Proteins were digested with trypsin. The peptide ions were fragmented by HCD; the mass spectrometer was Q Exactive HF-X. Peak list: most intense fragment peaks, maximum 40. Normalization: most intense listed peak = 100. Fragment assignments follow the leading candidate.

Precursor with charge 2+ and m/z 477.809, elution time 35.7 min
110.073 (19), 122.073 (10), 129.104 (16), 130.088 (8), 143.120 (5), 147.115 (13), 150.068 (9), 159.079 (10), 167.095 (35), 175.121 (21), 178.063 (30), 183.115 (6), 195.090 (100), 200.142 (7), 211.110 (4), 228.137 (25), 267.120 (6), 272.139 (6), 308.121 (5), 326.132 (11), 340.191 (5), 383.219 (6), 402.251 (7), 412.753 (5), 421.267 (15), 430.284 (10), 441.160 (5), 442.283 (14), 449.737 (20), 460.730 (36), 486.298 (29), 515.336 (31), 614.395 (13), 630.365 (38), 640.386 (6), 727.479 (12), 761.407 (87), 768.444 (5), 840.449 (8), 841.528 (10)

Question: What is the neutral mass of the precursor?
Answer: The calculation (m/z − 1.00728) × 2 returns 953.603 Da.

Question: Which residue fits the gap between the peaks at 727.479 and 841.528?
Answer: The gap equals 114.049 and corresponds to asparagine (N), which has a residue mass of 114.043.

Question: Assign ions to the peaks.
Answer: 129.10 y1-H2O, 130.09 y1-NH3, 147.12 y1, 200.14 a2, 211.11 b2-NH3, 228.14 b2, 340.19 internal PLE, 412.75 y7-NH3 2+, 421.27 y7 2+, 486.30 y4, 614.40 y5, 727.48 y6, 841.53 y7

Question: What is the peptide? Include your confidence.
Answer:
1. INIKPLEK [99%]
Apparently also in the isolation window: GHMDLLNR, 2+, precursor 478.25. Ions: 175.12 y1, 195.09 b2, 326.13 b3, 402.25 y3, 441.16 b4, 515.34 y4, 630.37 y5, 761.41 y6